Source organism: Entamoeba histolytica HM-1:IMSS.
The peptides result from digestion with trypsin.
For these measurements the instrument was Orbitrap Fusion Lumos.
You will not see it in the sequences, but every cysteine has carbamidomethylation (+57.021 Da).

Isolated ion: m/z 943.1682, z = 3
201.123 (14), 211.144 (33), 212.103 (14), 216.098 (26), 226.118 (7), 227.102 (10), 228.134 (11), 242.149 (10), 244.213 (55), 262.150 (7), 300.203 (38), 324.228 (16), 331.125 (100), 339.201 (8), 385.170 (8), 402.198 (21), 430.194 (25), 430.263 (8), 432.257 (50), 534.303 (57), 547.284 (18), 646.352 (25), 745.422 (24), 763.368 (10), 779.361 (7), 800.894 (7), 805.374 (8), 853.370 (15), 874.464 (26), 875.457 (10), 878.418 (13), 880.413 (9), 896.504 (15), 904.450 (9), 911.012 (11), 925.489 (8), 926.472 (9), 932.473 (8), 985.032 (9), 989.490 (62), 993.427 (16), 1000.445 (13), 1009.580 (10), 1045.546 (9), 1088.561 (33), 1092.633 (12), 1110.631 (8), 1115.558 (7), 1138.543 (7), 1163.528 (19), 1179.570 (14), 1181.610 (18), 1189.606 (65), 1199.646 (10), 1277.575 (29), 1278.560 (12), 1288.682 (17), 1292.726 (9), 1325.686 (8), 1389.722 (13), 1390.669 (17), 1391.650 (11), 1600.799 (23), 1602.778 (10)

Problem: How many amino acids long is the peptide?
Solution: 26 residues.

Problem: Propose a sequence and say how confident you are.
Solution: TNDVPLIVKDTELTVTVDEVVDGTVR
Confidence: very strong

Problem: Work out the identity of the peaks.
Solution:
  201.123 int. TV
  211.144 int. PL
  216.098 b2
  324.228 int. PLI
  331.125 b3
  402.198 a4
  430.194 b4
  432.257 y4
  547.284 y5
  646.352 y6
  745.422 y7
  874.464 y8
  911.012 b17-H2O++
  989.490 y9
  1088.561 y10
  1189.606 y11
  1288.682 y12
  1325.686 b12
  1389.722 y13

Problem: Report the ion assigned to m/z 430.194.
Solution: Ion b4 is the peak at m/z 430.194: the first 4 residues (TNDV), charge 1+.

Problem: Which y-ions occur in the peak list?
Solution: y4, y5, y6, y7, y8, y9, y10, y11, y12 and y13.